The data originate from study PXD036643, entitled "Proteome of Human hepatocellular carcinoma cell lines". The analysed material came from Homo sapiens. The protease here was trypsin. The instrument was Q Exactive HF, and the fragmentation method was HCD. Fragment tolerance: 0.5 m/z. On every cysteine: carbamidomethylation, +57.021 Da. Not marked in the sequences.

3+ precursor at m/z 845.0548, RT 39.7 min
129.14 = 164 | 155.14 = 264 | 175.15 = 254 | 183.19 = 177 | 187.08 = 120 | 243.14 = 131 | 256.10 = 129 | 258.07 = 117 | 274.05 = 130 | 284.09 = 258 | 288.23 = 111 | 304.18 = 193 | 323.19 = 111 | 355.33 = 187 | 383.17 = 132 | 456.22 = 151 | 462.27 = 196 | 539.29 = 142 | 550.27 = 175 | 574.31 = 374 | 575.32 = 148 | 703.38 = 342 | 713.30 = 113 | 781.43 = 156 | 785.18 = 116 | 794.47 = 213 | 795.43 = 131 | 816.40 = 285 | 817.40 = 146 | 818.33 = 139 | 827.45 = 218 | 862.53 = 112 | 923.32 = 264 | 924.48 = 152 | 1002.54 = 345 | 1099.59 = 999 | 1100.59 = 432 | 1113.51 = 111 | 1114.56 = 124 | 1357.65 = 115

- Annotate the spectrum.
  y_1 (175.15) | y_2 (304.18) | y_5 (574.31) | y_6 (703.38) | y_7 (816.40) | y_9 (1002.54) | y_10 (1099.59) | y_10 2+ (550.27) | y_12 (1357.65) | b_7 (794.47) | b_8 (923.32) | b_8 2+ (462.27) | b_10 2+ (539.29) | a_2 (183.19) | y_5 M+1 (575.32) | b_7 M+1 (795.43) | y_7 M+1 (817.40) | b_8 M+1 (924.48) | y_10 M+1 (1100.59)

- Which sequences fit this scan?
  1. PLCTGHQEPGVEEPGELEAAQER (confidence 99%)

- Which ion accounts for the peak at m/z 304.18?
  m/z 304.18 is due to y_2, that is, the last 2 residues (ER), charge 1+.

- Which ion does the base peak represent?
  The identity of the m/z 1099.59 peak is y_10: the last 10 residues (PGELEAAQER), charge 1+.